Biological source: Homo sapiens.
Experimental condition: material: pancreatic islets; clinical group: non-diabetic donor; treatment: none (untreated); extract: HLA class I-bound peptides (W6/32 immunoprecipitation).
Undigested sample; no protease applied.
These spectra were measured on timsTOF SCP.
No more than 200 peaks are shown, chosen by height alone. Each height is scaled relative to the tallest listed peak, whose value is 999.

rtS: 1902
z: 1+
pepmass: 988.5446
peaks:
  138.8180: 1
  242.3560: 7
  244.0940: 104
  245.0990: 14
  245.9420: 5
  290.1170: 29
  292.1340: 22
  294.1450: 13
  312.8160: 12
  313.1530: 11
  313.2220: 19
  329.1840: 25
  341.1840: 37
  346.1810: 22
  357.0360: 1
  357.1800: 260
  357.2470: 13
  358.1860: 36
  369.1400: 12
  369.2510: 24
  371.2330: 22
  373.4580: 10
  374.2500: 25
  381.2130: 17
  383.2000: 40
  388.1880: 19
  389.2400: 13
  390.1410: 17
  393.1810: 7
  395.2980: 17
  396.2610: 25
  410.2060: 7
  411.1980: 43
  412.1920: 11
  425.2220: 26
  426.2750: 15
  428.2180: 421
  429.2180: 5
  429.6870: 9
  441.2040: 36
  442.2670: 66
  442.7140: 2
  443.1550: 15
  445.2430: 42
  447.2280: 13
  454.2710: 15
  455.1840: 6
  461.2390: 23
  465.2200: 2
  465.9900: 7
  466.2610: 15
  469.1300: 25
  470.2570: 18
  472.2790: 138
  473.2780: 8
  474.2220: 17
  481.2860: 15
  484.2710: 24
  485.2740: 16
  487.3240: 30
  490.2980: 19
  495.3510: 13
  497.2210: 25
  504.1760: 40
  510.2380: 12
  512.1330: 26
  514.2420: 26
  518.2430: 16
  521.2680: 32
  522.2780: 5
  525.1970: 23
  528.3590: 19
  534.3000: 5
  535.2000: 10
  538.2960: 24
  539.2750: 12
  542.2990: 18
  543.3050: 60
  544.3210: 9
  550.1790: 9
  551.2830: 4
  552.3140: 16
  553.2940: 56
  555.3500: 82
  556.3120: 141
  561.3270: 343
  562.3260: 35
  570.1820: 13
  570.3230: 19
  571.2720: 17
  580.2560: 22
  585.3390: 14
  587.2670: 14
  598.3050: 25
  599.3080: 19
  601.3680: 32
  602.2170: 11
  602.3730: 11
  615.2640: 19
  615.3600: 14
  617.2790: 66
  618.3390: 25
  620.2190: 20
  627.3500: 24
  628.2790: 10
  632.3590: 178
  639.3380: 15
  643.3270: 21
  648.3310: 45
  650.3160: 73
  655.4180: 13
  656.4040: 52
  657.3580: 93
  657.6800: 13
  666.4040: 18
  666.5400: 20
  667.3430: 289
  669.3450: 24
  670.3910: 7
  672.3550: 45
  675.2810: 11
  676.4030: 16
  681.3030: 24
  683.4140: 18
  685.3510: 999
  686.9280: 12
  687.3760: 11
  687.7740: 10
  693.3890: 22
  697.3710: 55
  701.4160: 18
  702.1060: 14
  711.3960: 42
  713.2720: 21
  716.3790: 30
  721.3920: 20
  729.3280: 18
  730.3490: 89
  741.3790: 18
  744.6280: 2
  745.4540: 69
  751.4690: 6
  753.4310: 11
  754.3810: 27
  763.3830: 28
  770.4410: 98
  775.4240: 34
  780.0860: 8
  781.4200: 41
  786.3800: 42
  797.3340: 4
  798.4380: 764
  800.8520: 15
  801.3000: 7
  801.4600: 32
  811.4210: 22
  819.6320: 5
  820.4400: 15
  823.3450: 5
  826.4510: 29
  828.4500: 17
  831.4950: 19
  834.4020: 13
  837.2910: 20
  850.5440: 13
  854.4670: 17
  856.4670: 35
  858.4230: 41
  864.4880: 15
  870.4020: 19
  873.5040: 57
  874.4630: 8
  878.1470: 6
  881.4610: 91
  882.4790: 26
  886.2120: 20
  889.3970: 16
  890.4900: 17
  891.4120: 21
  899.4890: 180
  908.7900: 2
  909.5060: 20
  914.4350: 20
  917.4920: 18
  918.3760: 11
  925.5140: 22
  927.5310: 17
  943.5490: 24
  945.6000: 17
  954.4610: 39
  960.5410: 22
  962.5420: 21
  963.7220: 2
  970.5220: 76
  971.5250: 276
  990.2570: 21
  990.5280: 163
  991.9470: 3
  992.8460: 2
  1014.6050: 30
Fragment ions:
561.3270 → y5
632.3590 → y6
745.4540 → y7
873.5040 → y8
244.0940 → b2
357.1800 → b3
428.2180 → b4
556.3120 → b5
685.3510 → b6
798.4380 → b7
899.4890 → b8
543.3050 → y5-H2O
856.4670 → y8-NH3
410.2060 → b4-H2O
411.1980 → b4-NH3
538.2960 → b5-H2O
539.2750 → b5-NH3
667.3430 → b6-H2O
781.4200 → b7-NH3
881.4610 → b8-H2O
882.4790 → b8-NH3
329.1840 → a3
657.3580 → a6
770.4410 → a7
970.5220 → parent-H2O
971.5250 → parent-NH3
313.2220 → int. LAK
371.2330 → int. KEL
442.2670 → int. LAKE
472.2790 → int. KELT
245.0990 → b2 isotope
358.1860 → b3 isotope
429.2180 → b4 isotope
473.2780 → int. KELT isotope
562.3260 → y5 isotope
Peptide: DQLAKELTA (99%)
Mass error: +13.8 ppm | Cleavages seen: 8 of 8 | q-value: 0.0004 | Protein's organism: Homo sapiens | Observed mass: 987.537 Da